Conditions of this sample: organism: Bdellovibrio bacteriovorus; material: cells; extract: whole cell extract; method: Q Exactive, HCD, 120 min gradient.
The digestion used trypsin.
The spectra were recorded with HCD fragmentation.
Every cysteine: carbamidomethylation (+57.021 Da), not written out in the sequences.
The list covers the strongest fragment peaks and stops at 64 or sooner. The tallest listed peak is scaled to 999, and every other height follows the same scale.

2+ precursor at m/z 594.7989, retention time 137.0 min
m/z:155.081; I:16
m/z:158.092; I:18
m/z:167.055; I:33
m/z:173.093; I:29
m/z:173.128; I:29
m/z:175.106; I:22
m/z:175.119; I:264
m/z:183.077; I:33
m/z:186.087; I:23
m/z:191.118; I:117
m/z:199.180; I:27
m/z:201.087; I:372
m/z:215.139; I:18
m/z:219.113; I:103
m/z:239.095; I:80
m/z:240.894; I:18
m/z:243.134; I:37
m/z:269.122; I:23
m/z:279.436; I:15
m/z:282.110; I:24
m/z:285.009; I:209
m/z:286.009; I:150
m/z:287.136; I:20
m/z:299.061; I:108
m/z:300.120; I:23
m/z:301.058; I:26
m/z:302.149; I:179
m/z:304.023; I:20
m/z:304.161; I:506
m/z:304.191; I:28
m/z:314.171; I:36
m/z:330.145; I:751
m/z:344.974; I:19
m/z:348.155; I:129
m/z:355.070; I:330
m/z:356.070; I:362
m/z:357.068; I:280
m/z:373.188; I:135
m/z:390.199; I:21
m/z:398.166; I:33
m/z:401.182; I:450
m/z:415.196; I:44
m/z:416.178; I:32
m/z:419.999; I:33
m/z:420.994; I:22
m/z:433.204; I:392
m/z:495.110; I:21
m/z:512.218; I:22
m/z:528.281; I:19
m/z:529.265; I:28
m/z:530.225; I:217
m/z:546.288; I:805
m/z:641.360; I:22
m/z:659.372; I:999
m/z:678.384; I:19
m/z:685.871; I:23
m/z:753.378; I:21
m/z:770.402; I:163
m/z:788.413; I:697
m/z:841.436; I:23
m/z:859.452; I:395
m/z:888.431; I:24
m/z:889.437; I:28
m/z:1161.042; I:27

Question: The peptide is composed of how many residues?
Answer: Residues: 10.

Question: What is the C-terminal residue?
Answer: Residue: arginine (R).

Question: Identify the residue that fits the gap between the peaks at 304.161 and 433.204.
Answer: For a gap of 129.043, the match is glutamate (E), with residue mass 129.043.

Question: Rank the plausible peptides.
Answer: [-17.0265]-QAFAELLEER (prob. 99%)

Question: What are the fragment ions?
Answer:
155.081,a2
158.092,y1-NH3
173.093,int. AE-CO
175.119,y1
183.077,b2
191.118,int. AF-CO
201.087,int. AE
215.139,int. EL-CO
219.113,int. AF
243.134,int. EL
287.136,y2-NH3
302.149,a3
304.161,y2
314.171,int. AEL
330.145,b3
348.155,int. FAE
373.188,a4
401.182,b4
415.196,y3-H2O
416.178,y3-NH3
433.204,y3
512.218,b5-H2O
528.281,y4-H2O
529.265,y4-NH3
530.225,b5
546.288,y4
641.360,y5-H2O
659.372,y5
770.402,y6-H2O
788.413,y6
841.436,y7-H2O
859.452,y7

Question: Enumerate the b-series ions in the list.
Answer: b2, b3, b4 and b5.